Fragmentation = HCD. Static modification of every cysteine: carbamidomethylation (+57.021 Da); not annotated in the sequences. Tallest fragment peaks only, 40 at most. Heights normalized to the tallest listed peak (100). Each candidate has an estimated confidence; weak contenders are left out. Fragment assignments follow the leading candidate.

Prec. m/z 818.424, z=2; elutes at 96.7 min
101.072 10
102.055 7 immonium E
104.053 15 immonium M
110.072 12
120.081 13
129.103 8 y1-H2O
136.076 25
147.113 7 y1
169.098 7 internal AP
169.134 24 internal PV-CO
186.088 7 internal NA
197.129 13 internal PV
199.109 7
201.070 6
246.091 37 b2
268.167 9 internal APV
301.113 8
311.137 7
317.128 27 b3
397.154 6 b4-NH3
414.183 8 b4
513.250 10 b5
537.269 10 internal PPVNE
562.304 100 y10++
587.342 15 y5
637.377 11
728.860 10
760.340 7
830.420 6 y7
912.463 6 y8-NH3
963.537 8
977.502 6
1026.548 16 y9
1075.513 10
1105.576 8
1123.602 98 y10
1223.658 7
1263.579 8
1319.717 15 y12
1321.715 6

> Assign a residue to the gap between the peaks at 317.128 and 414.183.
The gap amounts to 97.055; the matching residue is proline (P) at residue mass 97.053.

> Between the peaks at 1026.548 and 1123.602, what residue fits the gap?
Observed 97.054, residue mass 97.053, matched to proline (P).

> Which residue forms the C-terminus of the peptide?
K = lysine.

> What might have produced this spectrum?
MNAPVPPVNEPETLK
Reliability: very strong, 99%
Runners-up: none

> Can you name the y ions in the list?
y1, y5, y7, y9, y10 and y12.